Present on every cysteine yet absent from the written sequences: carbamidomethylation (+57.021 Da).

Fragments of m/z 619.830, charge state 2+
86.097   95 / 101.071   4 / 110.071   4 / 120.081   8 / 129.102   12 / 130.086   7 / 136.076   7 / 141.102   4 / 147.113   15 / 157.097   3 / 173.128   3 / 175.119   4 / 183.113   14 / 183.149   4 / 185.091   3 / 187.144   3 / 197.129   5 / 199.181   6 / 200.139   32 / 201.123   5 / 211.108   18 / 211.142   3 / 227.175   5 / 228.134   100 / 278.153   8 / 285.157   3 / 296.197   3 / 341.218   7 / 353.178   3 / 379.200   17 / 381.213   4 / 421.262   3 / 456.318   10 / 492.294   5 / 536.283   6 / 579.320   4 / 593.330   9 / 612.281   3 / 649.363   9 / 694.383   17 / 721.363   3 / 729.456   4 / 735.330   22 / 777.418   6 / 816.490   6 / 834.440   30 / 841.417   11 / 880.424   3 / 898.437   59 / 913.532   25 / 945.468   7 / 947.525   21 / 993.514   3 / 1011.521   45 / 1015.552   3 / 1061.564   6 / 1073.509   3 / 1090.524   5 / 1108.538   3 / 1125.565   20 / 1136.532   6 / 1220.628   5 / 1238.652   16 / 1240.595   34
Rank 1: INLGM(ox)TTLTMK
Confidence: 99%
Modified residues: oxidation on M5; Elemental formula: C52H95N13O17S2; Monoisotopic mass: 1237.6410 Da; Explained intensity: 69%; Cleavages seen: 9 of 10; Observed mass: 1237.645 Da
Peak labels: 86.10 immonium L/I, 129.10 y(1)-H2O+, 130.09 y(1)-NH3+, 147.11 y(1)+, 200.14 a(2)+, 211.11 b(2)-NH3+, 228.13 b(2)+, 278.15 y(2)+, 285.16 internal NLG, 341.22 b(3)+, 379.20 y(3)+, 381.21 b(4)-NH3+, 593.33 y(5)+, 694.38 y(6)+, 777.42 y(7)-CH4SO+, 834.44 y(8)-CH4SO+, 841.42 y(7)+, 880.42 y(8)-H2O+, 898.44 y(8)+, 947.53 y(9)-CH4SO+, 993.51 y(9)-H2O+, 1011.52 y(9)+, 1061.56 y(10)-CH4SO+, 1108.54 y(10)-NH3+, 1125.57 y(10)+, 1238.65 precursor+

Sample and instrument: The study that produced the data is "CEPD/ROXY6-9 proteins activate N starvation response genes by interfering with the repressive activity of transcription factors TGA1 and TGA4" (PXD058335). Sample organism: Arabidopsis thaliana. Sample conditions: strain: Col-0; material: root; treatment: biotin 150 µM, 1 h; extract: streptavidin pull-down of biotinylated proteins. Protease used: trypsin. For these measurements the instrument was Q Exactive HF. Processing: isotope clusters collapsed and converted to charge 1; other peaks left as measured.